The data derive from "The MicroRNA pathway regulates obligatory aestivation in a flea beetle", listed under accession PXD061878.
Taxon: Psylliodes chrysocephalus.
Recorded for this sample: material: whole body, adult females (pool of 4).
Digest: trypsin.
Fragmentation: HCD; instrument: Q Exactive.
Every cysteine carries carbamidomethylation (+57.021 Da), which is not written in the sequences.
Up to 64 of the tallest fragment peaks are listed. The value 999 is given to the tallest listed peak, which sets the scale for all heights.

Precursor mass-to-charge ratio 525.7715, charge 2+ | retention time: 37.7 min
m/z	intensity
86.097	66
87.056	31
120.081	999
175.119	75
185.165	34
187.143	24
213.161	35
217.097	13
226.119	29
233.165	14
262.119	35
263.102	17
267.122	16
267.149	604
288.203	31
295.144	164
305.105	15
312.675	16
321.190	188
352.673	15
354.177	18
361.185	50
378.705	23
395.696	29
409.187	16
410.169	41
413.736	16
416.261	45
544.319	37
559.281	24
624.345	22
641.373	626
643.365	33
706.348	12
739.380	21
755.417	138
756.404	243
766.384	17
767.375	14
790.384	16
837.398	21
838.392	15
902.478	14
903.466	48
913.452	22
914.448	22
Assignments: 175.119 is y1 +R, 288.203 is y2 +L, 416.261 is y3 +Q, 544.319 is y4 +Q, 641.373 is y5 +P, 321.190 is y5^2, 756.404 is y6 +N(deam), 378.705 is y6^2, 903.466 is y7 +F, 295.144 is b2 +FF, 410.169 is b3 +N(deam), 624.345 is y5-17, 312.675 is y5-17^2, 739.380 is y6-17, 267.149 is a2, 226.119 is internal-PQ, 263.102 is internal-FN(deam), 354.177 is internal-PQQ, 86.097 is imm L/I, 120.081 is imm F
Ranking: {"FFN(deam)PQQLR": 0.99}
Calculated monoisotopic mass: 1049.5294 Da
Backbone bonds with an ion: 7 of 7
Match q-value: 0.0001
Organism: Psylliodes chrysocephalus
Observed mass: 1049.528 Da
Residues whose order the peaks leave open: none